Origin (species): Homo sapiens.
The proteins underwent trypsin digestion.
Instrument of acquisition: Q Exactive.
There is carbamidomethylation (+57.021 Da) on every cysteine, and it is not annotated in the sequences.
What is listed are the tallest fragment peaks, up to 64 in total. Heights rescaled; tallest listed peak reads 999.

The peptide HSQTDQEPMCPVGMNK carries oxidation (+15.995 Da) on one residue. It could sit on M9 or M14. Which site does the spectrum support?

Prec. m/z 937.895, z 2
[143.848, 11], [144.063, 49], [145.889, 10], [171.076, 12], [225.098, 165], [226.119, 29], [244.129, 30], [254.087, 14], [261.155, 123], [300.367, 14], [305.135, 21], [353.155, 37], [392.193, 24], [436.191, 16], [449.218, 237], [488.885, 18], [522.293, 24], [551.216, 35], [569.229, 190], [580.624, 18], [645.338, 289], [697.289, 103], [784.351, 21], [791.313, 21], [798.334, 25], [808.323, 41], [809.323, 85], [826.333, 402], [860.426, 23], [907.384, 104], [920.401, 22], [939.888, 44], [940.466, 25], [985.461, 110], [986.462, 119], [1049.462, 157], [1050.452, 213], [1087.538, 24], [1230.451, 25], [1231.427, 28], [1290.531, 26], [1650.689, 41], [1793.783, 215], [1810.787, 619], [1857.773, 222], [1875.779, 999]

The signal assigned to y4 at 449.218, y6 at 645.338 and b10 at 1230.451 is compatible with M9 and not with M14. Modification site M9, peptide HSQTDQEPM[+15.9949]CPVGMNK.

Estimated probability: 99%
Annotated peaks:
m/z 225.098: b2
m/z 244.129: y2-NH3
m/z 261.155: y2
m/z 353.155: b3
m/z 392.193: y3
m/z 436.191: b4-H2O
m/z 449.218: y4
m/z 551.216: b5-H2O
m/z 569.229: b5
m/z 645.338: y6
m/z 697.289: b6
m/z 798.334: a7
m/z 808.323: b7-H2O
m/z 826.333: b7
m/z 985.461: y9-CH4SO
m/z 986.462: y9-CH4SO 13C
m/z 1049.462: y9
m/z 1230.451: b10
m/z 1650.689: y14